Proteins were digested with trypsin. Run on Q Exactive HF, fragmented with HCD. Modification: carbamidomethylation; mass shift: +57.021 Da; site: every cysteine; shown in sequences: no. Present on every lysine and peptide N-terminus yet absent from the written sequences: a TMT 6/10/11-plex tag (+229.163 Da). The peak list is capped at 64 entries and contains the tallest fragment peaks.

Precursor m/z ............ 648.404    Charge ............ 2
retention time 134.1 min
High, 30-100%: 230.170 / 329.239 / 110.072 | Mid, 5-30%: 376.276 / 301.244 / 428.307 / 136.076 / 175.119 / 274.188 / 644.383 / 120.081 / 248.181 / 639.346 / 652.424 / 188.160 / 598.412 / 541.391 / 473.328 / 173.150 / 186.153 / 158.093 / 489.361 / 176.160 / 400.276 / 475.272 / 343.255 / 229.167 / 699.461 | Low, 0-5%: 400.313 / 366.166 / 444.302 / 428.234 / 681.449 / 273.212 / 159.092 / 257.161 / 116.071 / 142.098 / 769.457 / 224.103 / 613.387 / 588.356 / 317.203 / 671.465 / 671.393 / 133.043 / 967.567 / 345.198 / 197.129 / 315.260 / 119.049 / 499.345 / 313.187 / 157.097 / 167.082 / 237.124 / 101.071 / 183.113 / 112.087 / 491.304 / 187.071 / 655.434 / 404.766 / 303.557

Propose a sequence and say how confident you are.
VVTDYLK (0.98)

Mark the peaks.
imm Y (136.076), intact tag (230.170), a1 (301.244), b1 (329.239), y1 (376.276), a2 (400.313), b2 (428.307), y2 (489.361), b4 (644.383), y3 (652.424), y6 (967.567)

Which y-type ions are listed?
y1, y2, y3 and y6.